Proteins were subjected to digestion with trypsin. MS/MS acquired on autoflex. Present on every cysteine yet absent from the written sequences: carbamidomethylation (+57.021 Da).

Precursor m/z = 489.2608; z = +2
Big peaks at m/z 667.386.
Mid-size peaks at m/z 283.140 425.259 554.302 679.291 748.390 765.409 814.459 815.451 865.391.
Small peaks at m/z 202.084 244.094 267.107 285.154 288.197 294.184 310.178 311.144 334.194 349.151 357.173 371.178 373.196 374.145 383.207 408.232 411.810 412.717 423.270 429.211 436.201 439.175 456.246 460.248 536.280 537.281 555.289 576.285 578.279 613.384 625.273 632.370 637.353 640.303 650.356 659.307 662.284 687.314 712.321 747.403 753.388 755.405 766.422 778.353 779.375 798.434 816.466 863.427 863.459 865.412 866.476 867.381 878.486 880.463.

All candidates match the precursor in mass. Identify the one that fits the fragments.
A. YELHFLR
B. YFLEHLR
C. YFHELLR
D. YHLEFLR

B, sequence YFLEHLR. Per candidate, the matched b and y ions number 1 for A, 6 for B, 4 for C and 1 for D.

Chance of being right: 0.95
Fragment assignments: 283.140 is a2, 311.144 is b2, 334.194 is y5++, 408.232 is y3-NH3, 425.259 is y3, 537.281 is y4-NH3, 554.302 is y4, 650.356 is y5-NH3, 667.386 is y5, 814.459 is y6